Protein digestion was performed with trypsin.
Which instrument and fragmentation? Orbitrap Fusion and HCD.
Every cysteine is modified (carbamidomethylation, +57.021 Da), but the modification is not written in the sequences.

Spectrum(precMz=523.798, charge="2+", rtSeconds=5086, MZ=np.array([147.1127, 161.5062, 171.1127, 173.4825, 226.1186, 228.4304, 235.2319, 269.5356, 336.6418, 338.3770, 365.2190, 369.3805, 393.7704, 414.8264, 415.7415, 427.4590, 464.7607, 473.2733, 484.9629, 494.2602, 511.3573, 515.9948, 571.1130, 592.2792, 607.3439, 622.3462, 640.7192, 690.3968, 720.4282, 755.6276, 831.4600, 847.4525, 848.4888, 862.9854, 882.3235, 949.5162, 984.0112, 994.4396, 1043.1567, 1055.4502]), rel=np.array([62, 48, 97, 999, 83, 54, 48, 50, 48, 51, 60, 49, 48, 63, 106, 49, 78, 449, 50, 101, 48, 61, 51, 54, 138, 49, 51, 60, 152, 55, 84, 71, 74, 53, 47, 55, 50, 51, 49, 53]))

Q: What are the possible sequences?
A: TPQLLEFAK (high)

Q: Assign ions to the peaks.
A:
147.1127: y1
171.1127: a2
365.2190: y3
415.7415: y7-H2O²⁺
464.7607: y8-NH3²⁺
473.2733: y8²⁺
494.2602: y4
607.3439: y5
720.4282: y6
831.4600: y7-NH3
848.4888: y7

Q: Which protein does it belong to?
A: 3,4-dihydroxy-2-butanone-4-phosphate synthase (CHLRE_14g620350v5, A0A2K3CXZ7), residues 259 to 267.